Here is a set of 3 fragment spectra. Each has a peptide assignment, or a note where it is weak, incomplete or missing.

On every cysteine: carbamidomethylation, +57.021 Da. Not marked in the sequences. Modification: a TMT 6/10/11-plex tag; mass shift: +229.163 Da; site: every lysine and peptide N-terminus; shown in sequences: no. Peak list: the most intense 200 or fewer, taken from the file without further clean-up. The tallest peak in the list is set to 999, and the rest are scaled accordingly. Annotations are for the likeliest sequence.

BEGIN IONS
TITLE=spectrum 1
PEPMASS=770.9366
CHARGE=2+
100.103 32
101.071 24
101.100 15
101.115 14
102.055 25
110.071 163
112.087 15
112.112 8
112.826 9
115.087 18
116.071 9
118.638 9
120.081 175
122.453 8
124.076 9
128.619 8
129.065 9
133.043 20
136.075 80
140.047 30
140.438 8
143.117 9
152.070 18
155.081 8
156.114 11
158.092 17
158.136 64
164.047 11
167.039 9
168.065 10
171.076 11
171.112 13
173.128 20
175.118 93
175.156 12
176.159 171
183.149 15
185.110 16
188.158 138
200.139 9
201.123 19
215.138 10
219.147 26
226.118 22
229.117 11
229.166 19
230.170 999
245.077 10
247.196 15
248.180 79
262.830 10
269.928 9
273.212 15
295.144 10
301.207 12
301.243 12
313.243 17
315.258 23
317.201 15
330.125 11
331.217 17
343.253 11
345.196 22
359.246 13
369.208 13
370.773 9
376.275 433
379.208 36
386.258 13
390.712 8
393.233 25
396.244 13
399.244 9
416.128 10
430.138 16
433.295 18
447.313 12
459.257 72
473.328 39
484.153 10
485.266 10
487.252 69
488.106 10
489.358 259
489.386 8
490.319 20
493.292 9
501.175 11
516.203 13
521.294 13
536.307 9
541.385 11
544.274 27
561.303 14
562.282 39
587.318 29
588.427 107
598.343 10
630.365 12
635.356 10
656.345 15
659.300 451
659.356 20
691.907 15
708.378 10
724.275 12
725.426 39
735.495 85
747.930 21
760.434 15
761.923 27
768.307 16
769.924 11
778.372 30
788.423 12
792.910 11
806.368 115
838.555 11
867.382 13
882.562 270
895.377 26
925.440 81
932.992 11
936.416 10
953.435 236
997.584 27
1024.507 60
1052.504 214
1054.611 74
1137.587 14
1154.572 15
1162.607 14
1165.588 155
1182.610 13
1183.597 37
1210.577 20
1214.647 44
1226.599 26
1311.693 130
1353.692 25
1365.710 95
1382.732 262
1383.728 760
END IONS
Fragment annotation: none
Top hit: not identified

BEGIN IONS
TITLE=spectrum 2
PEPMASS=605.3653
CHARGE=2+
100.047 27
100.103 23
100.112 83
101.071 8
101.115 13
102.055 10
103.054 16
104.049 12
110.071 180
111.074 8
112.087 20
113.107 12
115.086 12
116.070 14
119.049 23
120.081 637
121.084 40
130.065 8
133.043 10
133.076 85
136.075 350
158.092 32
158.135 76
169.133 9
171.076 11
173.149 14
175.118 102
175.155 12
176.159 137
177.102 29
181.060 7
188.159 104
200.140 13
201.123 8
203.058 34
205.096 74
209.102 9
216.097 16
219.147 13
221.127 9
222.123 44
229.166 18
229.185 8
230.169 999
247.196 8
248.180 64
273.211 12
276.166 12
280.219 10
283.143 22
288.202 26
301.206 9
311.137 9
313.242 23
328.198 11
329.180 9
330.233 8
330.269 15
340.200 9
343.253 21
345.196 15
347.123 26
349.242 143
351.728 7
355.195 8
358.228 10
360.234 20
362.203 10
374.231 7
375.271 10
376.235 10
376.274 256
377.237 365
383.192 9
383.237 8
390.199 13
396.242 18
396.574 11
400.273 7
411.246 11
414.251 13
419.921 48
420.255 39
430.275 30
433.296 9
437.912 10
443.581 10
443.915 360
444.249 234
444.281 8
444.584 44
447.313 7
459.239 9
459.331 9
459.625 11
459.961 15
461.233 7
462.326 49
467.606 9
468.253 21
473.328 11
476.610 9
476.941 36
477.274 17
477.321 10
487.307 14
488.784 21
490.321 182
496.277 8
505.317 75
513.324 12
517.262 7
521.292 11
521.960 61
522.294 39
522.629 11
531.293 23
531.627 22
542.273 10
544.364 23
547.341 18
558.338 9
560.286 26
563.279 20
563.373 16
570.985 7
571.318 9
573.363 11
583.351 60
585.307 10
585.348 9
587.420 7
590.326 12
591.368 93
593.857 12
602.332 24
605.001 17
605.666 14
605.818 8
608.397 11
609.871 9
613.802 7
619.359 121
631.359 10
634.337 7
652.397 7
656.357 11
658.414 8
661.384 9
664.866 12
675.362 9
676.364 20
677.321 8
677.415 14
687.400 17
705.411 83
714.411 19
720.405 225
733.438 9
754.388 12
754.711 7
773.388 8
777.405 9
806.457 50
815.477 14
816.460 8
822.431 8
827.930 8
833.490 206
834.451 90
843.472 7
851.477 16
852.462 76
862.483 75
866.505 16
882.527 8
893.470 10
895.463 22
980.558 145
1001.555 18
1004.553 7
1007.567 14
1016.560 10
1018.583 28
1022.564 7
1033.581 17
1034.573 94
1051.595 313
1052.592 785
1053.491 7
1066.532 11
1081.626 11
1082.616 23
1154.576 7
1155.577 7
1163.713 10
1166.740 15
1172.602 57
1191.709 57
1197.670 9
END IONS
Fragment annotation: none
Top hit: unidentified

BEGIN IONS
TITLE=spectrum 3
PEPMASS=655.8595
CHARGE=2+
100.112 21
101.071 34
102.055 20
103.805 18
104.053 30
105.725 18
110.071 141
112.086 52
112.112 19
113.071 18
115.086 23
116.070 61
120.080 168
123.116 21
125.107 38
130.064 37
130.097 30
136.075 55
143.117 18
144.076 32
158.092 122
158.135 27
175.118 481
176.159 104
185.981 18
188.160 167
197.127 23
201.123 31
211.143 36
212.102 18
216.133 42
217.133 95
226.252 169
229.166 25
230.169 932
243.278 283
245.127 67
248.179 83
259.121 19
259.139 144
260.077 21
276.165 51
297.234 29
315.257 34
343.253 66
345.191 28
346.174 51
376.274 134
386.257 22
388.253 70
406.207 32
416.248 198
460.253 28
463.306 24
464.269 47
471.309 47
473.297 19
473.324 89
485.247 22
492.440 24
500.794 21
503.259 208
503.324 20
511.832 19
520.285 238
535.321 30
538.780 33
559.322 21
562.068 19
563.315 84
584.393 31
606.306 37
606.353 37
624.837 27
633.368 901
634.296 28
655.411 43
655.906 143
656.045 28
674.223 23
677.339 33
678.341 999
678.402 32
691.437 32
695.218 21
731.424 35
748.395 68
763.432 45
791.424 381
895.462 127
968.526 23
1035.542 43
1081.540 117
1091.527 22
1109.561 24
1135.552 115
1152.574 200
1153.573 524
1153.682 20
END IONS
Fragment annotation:
mz,ion
175.12,y1
276.17,y2
520.29,y4
633.37,y5
748.40,y6
895.46,y7
416.25,b1
563.32,b2
678.34,b3
791.42,b4
1035.54,b6
158.09,y1-NH3
259.14,y2-NH3
406.21,y3-NH3
503.26,y4-NH3
388.25,a1
535.32,a2
763.43,a4
211.14,int. IP
217.13,int. PF-CO
245.13,int. PF
346.17,int. PFT
112.09,imm(R-NH3)
120.08,imm(F)
230.17,cleaved tag
Top hit: WFDIPFTR
Est. probability: 90%

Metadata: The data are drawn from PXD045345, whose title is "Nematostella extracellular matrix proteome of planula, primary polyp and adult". Derived from Nematostella vectensis. Protein digestion was performed with trypsin. MS used: Q Exactive.